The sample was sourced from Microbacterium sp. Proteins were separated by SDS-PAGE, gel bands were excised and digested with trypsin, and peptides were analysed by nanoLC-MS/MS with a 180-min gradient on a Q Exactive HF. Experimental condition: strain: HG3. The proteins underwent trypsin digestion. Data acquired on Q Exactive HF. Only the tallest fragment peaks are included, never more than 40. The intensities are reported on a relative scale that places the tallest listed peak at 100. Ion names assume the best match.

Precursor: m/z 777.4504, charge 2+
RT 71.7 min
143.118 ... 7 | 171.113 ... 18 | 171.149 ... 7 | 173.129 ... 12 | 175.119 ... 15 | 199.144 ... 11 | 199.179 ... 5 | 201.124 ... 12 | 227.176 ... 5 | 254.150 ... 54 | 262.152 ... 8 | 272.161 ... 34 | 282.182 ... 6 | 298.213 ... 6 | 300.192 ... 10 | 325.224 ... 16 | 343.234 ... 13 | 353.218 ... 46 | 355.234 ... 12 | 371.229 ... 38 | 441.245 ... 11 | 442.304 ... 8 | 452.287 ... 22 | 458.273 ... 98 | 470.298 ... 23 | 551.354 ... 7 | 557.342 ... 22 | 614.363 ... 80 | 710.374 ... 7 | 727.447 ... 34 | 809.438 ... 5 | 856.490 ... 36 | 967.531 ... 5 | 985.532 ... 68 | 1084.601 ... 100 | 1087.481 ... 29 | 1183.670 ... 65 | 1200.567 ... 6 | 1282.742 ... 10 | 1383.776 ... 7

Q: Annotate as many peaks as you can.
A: [(175.119, "y1"), (262.152, "y2"), (458.273, "y4"), (557.342, "y5"), (614.363, "y6"), (727.447, "y7"), (856.490, "y8"), (985.532, "y9"), (1084.601, "y10"), (1183.670, "y11"), (1282.742, "y12"), (1383.776, "y13"), (171.113, "b2"), (272.161, "b3"), (371.229, "b4"), (470.298, "b5"), (441.245, "y4-NH3"), (254.150, "b3-H2O"), (353.218, "b4-H2O"), (452.287, "b5-H2O"), (551.354, "b6-H2O"), (809.438, "b8-H2O"), (143.118, "a2"), (343.234, "a4"), (442.304, "a5"), (171.149, "internal VV-CO"), (173.129, "internal TV-CO"), (199.144, "internal VV"), (201.124, "internal TV"), (282.182, "internal TVV-H2O"), (298.213, "internal VVV"), (300.192, "internal TVV")]

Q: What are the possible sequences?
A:
1) VATVVVEELGVPVSR, very high

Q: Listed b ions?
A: b2, b3, b4 and b5.

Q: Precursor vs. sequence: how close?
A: Computed m/z 777.4485, giving +2.4 ppm error.